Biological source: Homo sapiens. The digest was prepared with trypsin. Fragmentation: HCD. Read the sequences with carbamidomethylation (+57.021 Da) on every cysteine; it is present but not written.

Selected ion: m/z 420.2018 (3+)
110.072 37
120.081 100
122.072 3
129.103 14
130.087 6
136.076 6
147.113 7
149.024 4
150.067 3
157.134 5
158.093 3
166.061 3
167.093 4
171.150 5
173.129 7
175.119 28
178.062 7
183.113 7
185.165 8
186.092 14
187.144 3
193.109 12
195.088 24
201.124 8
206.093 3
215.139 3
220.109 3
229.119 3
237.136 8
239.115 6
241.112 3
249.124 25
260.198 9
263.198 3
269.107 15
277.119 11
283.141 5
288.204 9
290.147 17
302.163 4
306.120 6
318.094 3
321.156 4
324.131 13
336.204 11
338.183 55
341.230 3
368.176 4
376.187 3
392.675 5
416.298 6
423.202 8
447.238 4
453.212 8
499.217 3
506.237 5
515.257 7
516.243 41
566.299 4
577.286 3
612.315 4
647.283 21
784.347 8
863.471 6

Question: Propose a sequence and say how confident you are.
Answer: FEVVHMPQ[+0.9840]DR
Probability: 99%

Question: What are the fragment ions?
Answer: {"110.072": "immonium H", "120.081": "immonium F", "158.093": "y1-17", "175.119": "y1", "201.124": "internal EV-28", "229.119": "internal EV", "237.136": "internal VH", "241.112": "internal HM-28", "249.124": "a2", "269.107": "internal HM", "277.119": "b2", "290.147": "y2", "336.204": "internal VVH", "368.176": "internal VHM", "376.187": "b3", "392.675": "y6^2+", "499.217": "y4-17", "516.243": "y4", "612.315": "b5", "647.283": "y5", "784.347": "y6"}

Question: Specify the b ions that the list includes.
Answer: b2, b3 and b5.

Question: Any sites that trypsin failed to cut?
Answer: None were missed.

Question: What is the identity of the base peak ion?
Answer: At m/z 120.081: immonium F, corresponding to the immonium ion of phenylalanine.

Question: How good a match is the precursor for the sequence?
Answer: The error is +1.9 ppm, given a calculated m/z of 420.2010.